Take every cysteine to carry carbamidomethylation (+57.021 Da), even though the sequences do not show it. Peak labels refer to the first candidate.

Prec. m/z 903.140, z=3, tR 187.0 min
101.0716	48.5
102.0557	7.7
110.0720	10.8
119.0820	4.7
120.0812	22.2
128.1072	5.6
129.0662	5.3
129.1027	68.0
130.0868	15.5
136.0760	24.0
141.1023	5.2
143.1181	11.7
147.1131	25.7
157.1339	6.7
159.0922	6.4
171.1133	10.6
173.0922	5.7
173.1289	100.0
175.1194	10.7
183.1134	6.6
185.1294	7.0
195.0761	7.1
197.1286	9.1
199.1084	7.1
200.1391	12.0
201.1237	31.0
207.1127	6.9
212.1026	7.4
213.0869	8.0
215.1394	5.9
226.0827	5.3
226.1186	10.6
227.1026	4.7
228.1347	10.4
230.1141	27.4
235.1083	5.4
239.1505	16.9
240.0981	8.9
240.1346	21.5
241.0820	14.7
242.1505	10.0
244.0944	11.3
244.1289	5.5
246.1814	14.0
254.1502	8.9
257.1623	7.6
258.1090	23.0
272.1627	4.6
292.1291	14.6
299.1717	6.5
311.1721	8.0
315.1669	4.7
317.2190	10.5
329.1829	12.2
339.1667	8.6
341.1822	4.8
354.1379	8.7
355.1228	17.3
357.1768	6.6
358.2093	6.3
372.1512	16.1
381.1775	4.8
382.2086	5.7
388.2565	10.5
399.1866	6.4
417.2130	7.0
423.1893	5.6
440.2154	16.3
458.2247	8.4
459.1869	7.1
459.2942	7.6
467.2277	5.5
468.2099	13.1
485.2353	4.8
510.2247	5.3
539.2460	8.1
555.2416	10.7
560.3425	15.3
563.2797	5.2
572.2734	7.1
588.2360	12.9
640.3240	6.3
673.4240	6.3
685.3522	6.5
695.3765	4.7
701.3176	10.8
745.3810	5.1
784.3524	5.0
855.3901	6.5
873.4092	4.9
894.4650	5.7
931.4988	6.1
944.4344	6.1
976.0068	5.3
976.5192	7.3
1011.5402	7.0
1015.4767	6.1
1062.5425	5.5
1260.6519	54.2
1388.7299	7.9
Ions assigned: y1+ +K = 147.1131; y2+ +V = 246.1814; y3+ +A = 317.2190; y4+ +A = 388.2565; y5+ +A = 459.2942; y6+ +T = 560.3425; y7+ +I = 673.4240; y10+ +MEE = 1062.5425; y12+ +PT = 1260.6519; y18++ = 976.0068; y19++ +A = 1011.5402; b2+ +SL = 201.1237; b3+ +Q = 329.1829; b4+ +E = 458.2247; b5+ +N = 572.2734; b6+ +I = 685.3522; y1-H2O+ = 129.1027; y1-NH3+ = 130.0868; y6-NH3++ = 272.1627; b2-H2O+ = 183.1134; b3-H2O+ = 311.1721; b4-H2O+ = 440.2154; b5-NH3+ = 555.2416; a2+ = 173.1289; internal TAA-H2O = 226.1186; internal AAV = 242.1505; internal TAA = 244.1289; internal AYG = 292.1291; internal NIA = 299.1717; internal TAAA = 315.1669; internal ENI-H2O = 339.1667; internal ENI = 357.1768; internal TQK = 358.2093; internal QEN = 372.1512; internal LQEN = 485.2353; internal PTMEE = 588.2360; internal PTMEEI = 701.3176; imm Q = 101.0716; imm E = 102.0557; imm Y = 136.0760
Top hit: SLQENIAYGLTQKPTMEEITAAAVK with an M+1 precursor 90%
Mods: none
Elemental formula: C118H196N30O40S
Calculated mass: 2705.3946 Da
Explained intensity: 56%
Protein match: Antigen peptide transporter 1 (TAP1, Q03518)
Observed mass: 2706.398 Da (M+1 peak)
Stretches of unproven order: S1-L2, Y8-K13, P14-T15, M16-E18

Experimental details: The specimen is from Homo sapiens. Recorded for this sample: material: peripheral blood mononuclear cells; treatment: inflammatory stimulation; extract: cytoplasmic protein fraction; method: Q Exactive, shotgun LC-MS/MS. Digestion enzyme: trypsin. The data were collected using HCD fragmentation.